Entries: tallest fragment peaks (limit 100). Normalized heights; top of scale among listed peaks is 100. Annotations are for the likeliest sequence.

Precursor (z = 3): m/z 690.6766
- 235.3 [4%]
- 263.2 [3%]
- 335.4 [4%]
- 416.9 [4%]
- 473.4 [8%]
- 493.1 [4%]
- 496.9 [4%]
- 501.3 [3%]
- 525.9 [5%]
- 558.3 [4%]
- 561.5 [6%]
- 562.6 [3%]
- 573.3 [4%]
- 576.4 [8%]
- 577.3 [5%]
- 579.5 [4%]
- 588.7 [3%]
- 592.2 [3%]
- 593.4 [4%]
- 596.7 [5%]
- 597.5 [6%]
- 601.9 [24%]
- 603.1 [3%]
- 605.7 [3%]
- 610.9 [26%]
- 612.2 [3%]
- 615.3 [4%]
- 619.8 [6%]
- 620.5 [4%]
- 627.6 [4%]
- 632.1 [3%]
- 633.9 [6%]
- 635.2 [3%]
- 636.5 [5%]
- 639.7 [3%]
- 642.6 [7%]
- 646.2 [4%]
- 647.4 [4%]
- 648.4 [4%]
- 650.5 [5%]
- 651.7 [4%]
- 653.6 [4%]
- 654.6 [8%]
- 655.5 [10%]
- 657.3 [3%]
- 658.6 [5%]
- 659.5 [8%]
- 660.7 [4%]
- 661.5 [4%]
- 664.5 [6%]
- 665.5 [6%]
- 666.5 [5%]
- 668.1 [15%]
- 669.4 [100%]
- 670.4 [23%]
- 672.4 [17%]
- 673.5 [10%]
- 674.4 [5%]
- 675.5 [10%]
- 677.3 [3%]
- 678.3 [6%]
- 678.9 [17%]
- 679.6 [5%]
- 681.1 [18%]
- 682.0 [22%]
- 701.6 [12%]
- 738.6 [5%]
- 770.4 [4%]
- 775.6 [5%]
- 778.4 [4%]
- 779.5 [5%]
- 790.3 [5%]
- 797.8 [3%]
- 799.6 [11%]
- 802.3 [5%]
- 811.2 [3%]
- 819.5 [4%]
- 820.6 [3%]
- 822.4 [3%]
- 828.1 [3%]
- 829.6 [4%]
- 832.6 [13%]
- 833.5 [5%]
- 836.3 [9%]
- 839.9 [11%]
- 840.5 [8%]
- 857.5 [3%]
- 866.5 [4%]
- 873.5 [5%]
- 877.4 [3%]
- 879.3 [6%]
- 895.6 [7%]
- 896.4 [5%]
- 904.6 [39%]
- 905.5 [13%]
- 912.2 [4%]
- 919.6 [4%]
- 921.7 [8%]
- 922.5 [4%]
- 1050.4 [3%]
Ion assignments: y5 at 473.4 | y7 +PV at 669.4 | y8 +Y at 832.6 | y9 +S at 919.6 | b6 at 659.5 | b7 +Y at 822.4 | b12++ at 701.6 | b14++ +PV at 799.6 | b11-H2O++ at 610.9 | y7 iso1 at 670.4 | y8 iso1 at 833.5
Proposed peptide: TGSHYLYVETSYPVPTGAK, 0.90
Molecular formula: C95H140N22O30
Cleavages seen: 6 of 18
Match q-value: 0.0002
Order not fixed by the main ion series: T1-L6, V8-T10, P13-V14, P15-K19

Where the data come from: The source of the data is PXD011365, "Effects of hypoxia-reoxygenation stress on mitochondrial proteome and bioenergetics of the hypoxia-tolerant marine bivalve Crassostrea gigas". The biological material was derived from Magallana gigas. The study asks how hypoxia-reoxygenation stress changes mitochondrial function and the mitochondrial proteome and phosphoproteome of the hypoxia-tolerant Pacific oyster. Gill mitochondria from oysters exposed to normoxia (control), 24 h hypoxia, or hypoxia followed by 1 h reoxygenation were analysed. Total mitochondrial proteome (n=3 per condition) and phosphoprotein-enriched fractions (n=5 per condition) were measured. Proteolysis was carried out with trypsin. The fragment scans are low resolution (about ±0.5 m/z).